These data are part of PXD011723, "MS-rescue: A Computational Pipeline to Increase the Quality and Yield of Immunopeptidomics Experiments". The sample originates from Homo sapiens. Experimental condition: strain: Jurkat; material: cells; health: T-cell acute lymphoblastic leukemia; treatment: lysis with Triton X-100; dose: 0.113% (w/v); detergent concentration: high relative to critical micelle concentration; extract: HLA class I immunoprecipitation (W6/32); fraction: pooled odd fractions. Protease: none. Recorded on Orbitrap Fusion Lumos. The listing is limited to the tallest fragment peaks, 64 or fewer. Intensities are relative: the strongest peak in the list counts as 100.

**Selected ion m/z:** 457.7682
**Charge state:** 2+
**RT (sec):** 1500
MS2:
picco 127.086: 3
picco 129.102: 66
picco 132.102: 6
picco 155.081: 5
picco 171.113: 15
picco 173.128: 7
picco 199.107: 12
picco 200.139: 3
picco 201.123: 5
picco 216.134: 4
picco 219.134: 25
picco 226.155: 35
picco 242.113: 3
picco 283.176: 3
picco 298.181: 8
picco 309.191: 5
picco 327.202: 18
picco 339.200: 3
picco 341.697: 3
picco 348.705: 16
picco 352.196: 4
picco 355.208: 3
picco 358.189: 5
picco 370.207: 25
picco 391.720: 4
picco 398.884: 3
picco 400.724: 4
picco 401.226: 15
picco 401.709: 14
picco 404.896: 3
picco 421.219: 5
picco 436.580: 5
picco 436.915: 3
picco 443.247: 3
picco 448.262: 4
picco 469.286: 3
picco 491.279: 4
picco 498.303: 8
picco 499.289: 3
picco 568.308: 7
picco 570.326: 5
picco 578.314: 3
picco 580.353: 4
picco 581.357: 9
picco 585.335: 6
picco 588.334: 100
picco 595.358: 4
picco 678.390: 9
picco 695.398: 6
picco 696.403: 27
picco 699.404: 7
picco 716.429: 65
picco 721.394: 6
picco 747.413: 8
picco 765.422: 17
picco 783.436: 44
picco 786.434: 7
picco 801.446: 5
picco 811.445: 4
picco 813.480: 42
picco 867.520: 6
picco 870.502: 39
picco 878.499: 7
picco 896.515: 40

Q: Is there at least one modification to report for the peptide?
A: Nope.

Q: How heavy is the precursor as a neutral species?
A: 913.522 Da, from (m/z − 1.00728) × 2.

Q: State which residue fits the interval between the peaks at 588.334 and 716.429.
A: The gap is 128.095, which matches lysine (K), residue mass 128.095.

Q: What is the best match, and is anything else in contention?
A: TPKPGSKSL, confident

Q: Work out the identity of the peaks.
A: 127.086 is int. PG-CO; 132.102 is y1; 155.081 is int. PG; 171.113 is a2; 199.107 is b2; 201.123 is y2-H2O; 216.134 is int. SK; 219.134 is y2; 226.155 is int. PK; 242.113 is int. PGS; 283.176 is int. KPG; 309.191 is b3-H2O; 327.202 is b3; 348.705 is b7 2+; 370.207 is int. KPGS; 491.279 is y5; 568.308 is b6; 570.326 is y6-H2O; 588.334 is y6; 595.358 is int. PKPGSK; 678.390 is b7-H2O; 696.403 is b7; 699.404 is y7-NH3; 716.429 is y7; 765.422 is b8-H2O; 783.436 is b8; 813.480 is y8

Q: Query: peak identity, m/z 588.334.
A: The identity of the m/z 588.334 peak is y6: the last 6 residues (PGSKSL), charge 1+.